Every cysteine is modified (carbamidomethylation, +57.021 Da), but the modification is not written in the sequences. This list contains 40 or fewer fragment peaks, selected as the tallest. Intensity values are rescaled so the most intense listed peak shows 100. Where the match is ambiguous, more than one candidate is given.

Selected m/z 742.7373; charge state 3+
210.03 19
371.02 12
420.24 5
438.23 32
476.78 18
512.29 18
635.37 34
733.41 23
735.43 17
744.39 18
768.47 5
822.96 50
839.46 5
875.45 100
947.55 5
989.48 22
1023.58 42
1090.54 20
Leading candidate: TPLKANVDLALTNPETSSVQK, 90%
PTMs: none; Calculated mass: 2225.1903 Da; Precursor mass error: -0.1 ppm; Bond coverage: 6 of 20; Protein match: Acetyl-coenzyme A synthetase 1 (acsA1, Q88EH6); Position in protein: 196-216; Neutral mass: 2225.190 Da
Peaks accounted for: 875.45 -> y8; 438.23 -> y8²⁺; 989.48 -> y9; 1090.54 -> y10; 839.46 -> b8; 420.24 -> b8²⁺; 476.78 -> b9²⁺; 1023.58 -> b10; 512.29 -> b10²⁺

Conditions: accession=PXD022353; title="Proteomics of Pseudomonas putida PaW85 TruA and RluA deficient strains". Sample from Pseudomonas putida KT2440. Sample conditions: strain: PaW85 (KT2440 isogenic); material: whole cells; genotype: truA deletion; medium: M9 glucose + casamino acids; time: mid-log phase. Cleavage enzyme: trypsin. Analysis was carried out on LTQ Orbitrap XL.